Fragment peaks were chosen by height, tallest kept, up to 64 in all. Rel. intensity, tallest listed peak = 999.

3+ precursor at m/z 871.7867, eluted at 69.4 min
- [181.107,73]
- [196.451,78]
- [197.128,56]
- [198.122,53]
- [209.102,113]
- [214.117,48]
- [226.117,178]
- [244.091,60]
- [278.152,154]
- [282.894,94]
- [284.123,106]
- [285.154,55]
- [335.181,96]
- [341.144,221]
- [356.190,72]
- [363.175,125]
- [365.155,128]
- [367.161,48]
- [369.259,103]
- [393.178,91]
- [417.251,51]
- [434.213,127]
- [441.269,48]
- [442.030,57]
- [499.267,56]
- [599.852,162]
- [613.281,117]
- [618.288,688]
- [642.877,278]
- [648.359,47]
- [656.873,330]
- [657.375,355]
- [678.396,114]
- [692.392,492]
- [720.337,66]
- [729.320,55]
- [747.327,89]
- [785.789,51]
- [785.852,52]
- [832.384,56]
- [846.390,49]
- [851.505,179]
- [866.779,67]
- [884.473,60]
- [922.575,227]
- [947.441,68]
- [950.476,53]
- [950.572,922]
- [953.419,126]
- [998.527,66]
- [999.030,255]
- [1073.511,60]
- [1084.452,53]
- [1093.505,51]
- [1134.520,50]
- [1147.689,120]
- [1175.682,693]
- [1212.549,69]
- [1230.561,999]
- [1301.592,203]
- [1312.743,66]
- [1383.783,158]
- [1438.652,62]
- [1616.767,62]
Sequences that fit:
1) VLRPQVSAVPQHAPGETVEPQDMK | high
Modified residues: none | Calculated monoisotopic mass: 2612.3381 Da | Error: +0.1 ppm | Matched intensity: 77% | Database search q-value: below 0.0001 | Protein match: Cytoplasmic dynein 1 heavy chain 1 (DYNC1H1, A0A671V6I0) | Position in protein: 481-504 | Species: Sparus aurata | Residues the ladder does not order: V1-R3, P4-A8, P10-Q11, P14-E16, P20-Q21, M23-K24
Peak assignments:
- 181.107: internal HA-CO
- 197.128: internal VP
- 198.122: internal PQ-CO
- 209.102: internal HA
- 226.117: internal PQ
- 244.091: internal QD
- 278.152: y2
- 284.123: internal PGE
- 341.144: internal PQD
- 363.175: internal PQH
- 369.259: b3
- 393.178: y3
- 417.251: b8-H2O 2+
- 434.213: internal PQHA
- 613.281: internal PGETVE
- 618.288: y5
- 648.359: b12-NH3 2+
- 656.873: b12 2+
- 657.375: b12 2+ M+1
- 692.392: b13 2+
- 729.320: y6-H2O
- 747.327: y6
- 832.384: y15 2+
- 846.390: y7
- 851.505: b8
- 884.473: b17 2+
- 922.575: a9
- 947.441: y8
- 950.572: b9
- 998.527: b19 2+
- 1147.689: a11
- 1175.682: b11
- 1212.549: y11-H2O
- 1230.561: y11
- 1301.592: y12
- 1312.743: b12
- 1383.783: b13
- 1438.652: y13

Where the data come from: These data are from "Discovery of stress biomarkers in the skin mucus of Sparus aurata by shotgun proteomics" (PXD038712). Sample origin: Sparus aurata. Cleaved with trypsin. For these measurements the instrument was Q Exactive.